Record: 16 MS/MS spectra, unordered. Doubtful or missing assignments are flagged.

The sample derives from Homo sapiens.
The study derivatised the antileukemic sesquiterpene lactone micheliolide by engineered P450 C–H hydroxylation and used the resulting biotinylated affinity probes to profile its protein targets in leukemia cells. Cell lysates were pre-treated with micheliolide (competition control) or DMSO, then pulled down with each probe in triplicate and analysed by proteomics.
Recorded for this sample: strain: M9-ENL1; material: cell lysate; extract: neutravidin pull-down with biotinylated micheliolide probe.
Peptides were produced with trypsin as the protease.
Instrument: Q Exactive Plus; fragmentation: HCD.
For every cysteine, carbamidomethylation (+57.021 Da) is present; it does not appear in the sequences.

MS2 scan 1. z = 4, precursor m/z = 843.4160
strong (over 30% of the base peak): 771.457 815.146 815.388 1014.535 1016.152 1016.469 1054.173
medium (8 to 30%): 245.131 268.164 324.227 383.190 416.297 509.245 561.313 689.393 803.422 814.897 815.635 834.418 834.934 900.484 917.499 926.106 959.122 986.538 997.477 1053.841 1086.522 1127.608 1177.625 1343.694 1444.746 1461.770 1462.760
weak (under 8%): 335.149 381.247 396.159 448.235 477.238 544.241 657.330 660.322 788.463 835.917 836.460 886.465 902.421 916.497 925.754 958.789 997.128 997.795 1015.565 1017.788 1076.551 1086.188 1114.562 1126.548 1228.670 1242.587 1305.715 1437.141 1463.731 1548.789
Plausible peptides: unidentified

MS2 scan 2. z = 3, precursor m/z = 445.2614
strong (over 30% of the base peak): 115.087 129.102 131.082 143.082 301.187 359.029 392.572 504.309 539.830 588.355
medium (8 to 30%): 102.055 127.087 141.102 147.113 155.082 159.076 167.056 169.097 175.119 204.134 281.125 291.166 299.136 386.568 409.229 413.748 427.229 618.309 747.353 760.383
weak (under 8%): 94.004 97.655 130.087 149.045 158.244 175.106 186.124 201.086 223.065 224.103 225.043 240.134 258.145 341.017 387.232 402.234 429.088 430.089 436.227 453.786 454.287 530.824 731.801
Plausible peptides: no peptide assigned

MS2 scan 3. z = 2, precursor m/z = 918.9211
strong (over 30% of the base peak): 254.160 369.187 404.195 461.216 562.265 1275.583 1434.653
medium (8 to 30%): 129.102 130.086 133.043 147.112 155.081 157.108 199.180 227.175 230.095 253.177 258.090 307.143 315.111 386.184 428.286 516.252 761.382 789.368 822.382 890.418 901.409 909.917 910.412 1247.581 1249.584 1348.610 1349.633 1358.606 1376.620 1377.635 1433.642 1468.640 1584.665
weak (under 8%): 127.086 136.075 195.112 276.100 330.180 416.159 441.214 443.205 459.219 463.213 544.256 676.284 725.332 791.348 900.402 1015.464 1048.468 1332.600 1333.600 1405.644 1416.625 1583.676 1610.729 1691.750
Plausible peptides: unidentified

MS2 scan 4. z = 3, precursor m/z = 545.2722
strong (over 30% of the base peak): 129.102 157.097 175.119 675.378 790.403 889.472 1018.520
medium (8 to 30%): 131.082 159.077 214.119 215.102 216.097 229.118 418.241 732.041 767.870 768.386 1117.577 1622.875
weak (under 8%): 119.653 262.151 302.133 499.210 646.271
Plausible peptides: no confident match

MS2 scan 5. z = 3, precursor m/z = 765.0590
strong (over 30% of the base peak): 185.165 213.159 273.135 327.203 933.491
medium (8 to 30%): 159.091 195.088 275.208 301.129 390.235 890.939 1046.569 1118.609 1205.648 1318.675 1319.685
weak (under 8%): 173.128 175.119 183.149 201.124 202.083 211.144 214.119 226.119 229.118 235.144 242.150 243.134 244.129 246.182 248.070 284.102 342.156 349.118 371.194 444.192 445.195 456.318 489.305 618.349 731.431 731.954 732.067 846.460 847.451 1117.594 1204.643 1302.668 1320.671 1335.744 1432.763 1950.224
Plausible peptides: not identified

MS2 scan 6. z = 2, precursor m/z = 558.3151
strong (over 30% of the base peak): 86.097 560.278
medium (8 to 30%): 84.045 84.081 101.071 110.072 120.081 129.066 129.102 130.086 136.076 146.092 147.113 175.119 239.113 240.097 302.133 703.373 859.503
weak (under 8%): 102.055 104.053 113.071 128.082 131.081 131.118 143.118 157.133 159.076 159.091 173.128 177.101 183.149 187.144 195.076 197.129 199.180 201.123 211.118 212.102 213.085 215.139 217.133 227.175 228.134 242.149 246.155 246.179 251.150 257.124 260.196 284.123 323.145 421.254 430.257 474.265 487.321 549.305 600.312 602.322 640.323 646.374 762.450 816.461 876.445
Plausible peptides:
1. QQPFQNLLK (prob. 75%)
Identified fragments:
- immonium Q-NH3, 84.045
- immonium K-NH3, 84.081
- immonium L/I, 86.097
- a1, 101.071
- immonium F, 120.081
- y1-H2O, 129.102
- y1-NH3, 130.086
- y1, 147.113
- b2-H2O, 239.113
- b2-NH3, 240.097
- b2, 257.124
- y2, 260.196
- y7²⁺, 430.257
- y4, 487.321
- precursor-H2O²⁺, 549.305
- int PFQNL, 600.312
- y6, 762.450
- y7, 859.503

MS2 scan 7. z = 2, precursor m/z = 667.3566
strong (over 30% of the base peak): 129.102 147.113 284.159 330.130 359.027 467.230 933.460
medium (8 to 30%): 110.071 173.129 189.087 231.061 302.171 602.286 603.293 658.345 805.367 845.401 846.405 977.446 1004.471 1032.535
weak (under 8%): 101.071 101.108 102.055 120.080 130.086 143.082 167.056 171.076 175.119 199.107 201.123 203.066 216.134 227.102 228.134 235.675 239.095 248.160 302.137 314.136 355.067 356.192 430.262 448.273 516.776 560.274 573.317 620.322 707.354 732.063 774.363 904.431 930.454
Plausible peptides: no peptide assigned

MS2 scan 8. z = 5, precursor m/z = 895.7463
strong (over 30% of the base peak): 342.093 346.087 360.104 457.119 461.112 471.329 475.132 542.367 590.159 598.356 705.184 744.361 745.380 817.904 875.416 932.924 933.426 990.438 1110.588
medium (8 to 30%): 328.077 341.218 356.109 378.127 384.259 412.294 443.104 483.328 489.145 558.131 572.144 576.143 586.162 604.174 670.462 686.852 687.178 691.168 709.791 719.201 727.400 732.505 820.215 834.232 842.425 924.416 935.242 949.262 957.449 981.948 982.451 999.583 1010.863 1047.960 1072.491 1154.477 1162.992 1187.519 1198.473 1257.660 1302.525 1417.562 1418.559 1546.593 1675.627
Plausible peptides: unidentified

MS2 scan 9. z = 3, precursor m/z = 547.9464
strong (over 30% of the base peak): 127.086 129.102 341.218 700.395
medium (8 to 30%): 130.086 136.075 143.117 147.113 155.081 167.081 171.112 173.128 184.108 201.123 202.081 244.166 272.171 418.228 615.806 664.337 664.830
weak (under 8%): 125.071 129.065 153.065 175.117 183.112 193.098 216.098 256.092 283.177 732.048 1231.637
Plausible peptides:
1. LSNPPATCTPGKPSSK (prob. 90%)
Explained intensity: 56%
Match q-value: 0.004
Order not shown by the fragments: L1-S2, P5-T9, P10-K12, P13-S15
Identified fragments:
- y1-H2O, 129.102
- y1-NH3, 130.086
- y1, 147.113
- a2, 173.128
- b2-H2O, 183.112
- b2, 201.123
- int PGK, 283.177
- y4, 418.228
- y12²⁺, 615.806
- y13²⁺, 664.337
- y7, 700.395

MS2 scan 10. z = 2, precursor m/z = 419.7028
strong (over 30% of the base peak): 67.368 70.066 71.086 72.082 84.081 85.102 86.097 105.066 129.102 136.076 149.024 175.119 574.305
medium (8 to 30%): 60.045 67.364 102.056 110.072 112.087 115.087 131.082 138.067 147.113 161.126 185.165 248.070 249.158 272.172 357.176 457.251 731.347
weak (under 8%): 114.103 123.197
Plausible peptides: no confident match

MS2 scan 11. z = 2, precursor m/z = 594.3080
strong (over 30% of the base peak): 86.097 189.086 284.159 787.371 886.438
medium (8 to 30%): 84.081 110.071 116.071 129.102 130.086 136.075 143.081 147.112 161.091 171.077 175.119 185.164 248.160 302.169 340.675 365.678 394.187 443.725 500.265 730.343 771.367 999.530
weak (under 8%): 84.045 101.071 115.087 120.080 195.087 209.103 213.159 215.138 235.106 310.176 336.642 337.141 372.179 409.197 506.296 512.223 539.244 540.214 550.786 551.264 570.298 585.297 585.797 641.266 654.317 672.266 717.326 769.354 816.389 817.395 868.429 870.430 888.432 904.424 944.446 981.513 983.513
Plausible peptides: no confident match

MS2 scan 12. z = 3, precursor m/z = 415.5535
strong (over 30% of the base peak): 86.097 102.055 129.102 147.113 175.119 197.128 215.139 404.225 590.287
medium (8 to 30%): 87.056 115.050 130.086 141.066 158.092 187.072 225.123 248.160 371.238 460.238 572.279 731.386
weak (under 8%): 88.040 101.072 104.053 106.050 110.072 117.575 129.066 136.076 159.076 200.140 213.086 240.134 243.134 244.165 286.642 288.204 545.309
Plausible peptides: no peptide assigned

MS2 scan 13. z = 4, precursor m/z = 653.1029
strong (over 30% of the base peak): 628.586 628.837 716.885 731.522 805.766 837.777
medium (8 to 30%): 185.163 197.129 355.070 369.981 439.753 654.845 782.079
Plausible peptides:
1. VPASQPRPESKPESQIPPQRPQR (prob. 60%)
Identified fragments:
- b2, 197.129
- y7²⁺, 439.753
- b12-H2O²⁺, 628.837
- y12²⁺, 716.885

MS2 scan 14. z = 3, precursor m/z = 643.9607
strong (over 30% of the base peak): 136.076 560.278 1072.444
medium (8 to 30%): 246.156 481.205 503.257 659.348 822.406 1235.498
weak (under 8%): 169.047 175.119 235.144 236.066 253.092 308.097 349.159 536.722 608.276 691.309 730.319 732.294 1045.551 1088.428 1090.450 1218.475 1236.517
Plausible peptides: unknown

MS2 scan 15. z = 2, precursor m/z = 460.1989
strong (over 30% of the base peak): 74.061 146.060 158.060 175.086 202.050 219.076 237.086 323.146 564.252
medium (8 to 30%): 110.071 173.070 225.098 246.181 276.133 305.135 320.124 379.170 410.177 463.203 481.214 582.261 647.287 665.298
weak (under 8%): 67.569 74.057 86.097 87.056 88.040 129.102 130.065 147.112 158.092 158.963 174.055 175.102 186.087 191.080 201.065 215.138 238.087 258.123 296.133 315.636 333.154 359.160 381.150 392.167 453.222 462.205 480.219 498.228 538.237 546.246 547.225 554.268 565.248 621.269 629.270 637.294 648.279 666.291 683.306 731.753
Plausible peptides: no peptide assigned

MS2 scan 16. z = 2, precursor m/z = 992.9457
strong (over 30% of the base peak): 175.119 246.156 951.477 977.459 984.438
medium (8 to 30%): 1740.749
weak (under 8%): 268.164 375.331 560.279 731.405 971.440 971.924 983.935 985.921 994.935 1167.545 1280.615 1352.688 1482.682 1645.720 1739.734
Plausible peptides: none found